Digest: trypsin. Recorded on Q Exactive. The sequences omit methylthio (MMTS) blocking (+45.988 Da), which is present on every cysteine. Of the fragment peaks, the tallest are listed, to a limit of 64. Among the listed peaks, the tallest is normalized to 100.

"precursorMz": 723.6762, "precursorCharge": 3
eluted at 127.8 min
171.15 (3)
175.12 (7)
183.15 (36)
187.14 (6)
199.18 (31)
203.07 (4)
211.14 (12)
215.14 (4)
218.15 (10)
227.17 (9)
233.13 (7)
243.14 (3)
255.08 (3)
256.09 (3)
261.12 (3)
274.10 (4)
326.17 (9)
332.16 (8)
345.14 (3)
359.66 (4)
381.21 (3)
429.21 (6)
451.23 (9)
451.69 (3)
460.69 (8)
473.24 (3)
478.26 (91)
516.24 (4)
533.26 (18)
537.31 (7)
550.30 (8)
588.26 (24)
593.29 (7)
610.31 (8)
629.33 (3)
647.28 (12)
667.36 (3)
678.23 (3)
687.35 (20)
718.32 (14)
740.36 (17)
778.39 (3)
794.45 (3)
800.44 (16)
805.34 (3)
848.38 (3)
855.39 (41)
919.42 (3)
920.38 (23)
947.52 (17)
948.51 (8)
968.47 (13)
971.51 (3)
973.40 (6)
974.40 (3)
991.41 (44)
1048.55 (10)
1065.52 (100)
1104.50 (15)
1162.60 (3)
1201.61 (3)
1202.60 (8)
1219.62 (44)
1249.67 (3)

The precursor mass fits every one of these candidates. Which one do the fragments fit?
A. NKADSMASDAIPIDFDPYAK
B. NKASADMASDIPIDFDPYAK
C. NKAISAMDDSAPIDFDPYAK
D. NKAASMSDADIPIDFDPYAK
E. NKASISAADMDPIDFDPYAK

Chosen: A (NKADSMASDAIPIDFDPYAK). Matched b and y ions by option: 19 for A, 14 for B, 11 for C, 13 for D and 11 for E.

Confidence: very strong, 99%
Assignments:
- 218.15: y2
- 381.21: y3
- 478.26: y4
- 593.29: y5
- 740.36: y6
- 855.39: y7
- 968.47: y8
- 1065.52: y9
- 533.26: y9++
- 243.14: b2
- 429.21: b4
- 516.24: b5
- 647.28: b6
- 718.32: b7
- 359.66: b7++
- 920.38: b9
- 460.69: b9++
- 991.41: b10
- 1104.50: b11
- 919.42: y17-H2O++
- 451.69: b9-H2O++
- 973.40: b10-H2O
- 183.15: internal-IP-CO
- 203.07: internal-DS
- 211.14: internal-IP
- 233.13: internal-PY-CO
- 261.12: internal-PY
- 274.10: internal-ADS
- 326.17: internal-PID
- 332.16: internal-PYA
- 345.14: internal-ASDA
- 473.24: internal-PIDF
- 588.26: internal-PIDFD